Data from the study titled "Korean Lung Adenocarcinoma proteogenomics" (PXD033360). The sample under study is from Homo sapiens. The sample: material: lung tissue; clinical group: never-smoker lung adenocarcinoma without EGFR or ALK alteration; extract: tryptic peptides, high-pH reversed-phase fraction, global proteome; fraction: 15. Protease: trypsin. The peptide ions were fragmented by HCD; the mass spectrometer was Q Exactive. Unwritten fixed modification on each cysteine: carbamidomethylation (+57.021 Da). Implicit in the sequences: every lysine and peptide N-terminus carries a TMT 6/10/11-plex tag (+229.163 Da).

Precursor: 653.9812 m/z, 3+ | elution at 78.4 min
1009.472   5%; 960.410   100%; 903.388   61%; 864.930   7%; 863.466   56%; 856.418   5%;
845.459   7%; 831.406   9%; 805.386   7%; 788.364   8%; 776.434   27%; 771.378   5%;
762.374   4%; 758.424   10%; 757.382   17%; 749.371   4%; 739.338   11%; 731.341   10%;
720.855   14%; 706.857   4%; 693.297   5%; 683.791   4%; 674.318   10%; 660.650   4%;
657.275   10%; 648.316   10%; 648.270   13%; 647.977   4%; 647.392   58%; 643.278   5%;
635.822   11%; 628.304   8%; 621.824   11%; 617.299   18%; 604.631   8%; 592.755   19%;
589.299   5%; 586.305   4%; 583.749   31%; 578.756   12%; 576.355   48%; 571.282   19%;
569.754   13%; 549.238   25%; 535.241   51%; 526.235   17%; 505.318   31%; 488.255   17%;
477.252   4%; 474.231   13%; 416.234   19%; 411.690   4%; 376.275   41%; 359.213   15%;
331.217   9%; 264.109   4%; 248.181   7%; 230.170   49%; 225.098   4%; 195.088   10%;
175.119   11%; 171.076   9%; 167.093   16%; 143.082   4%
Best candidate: EEEGGGDGHSEAAEK
P(correct): 0.99
Close rivals: none in contention
Modifications: only the fixed ones | Formula: C74[13C]8H128N20[15N]2O33 | Precursor error: -0.3 ppm | Bonds covered: 14 of 14 | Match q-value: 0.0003 | Protein match: TELO2-interacting protein 2 (TTI2, Q6NXR4) | Protein positions: 98-112 | Taxon: Homo sapiens | Neutral mass: 1958.922 Da | Residues whose order the peaks leave open: none
Peak annotations: 376.275: y1, 505.318: y2, 576.355: y3, 647.392: y4, 776.434: y5, 863.466: y6, 359.213: b1, 488.255: b2, 617.299: b3, 674.318: b4, 731.341: b5, 788.364: b6, 903.388: b7, 960.410: b8, 549.238: b9^2, 592.755: b10^2, 657.275: b11^2, 758.424: y5-H2O, 845.459: y6-H2O, 583.749: b10-H2O^2, 648.270: b11-H2O^2, 683.791: b12-H2O^2, 331.217: a1, 589.299: a3, 647.977: prec-H2O^3, 143.082: int AA, 167.093: int GH-CO, 195.088: int GH, 225.098: int HS, 230.170: intact tag, 648.316: prec-H2O^3 isotope